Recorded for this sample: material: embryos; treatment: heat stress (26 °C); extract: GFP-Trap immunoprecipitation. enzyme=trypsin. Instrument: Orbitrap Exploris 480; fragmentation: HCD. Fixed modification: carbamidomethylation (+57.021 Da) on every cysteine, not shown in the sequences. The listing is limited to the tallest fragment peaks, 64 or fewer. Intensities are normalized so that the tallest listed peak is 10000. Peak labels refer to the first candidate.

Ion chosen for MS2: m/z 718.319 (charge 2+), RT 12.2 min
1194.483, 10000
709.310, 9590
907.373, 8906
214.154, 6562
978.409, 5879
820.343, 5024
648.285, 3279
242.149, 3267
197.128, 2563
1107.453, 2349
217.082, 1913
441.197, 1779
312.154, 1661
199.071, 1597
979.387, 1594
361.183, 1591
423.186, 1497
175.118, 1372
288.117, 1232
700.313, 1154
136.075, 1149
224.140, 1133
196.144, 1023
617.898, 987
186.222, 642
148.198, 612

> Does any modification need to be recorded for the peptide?
No, nothing to report.

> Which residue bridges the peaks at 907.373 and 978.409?
The gap equals 71.036 and corresponds to alanine (A), which has a residue mass of 71.037.

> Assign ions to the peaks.
175.12	y1
361.18	y3
820.34	y8
907.37	y9
978.41	y10
1107.45	y11
1194.48	y12
242.15	b2
224.14	b2-H2O
312.15	b3-NH3
441.20	b4-NH3
214.15	a2
709.31	parent-H2O 2+
199.07	int. SE-H2O
217.08	int. SE
288.12	int. SEA

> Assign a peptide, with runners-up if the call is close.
{"QLSEASGDSAEGER": "almost certain, 99%"}

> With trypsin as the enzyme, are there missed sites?
None.

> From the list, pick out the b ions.
b2.

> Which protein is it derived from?
Structural maintenance of chromosomes protein 1 (him-1, O01789), residues 493 to 506.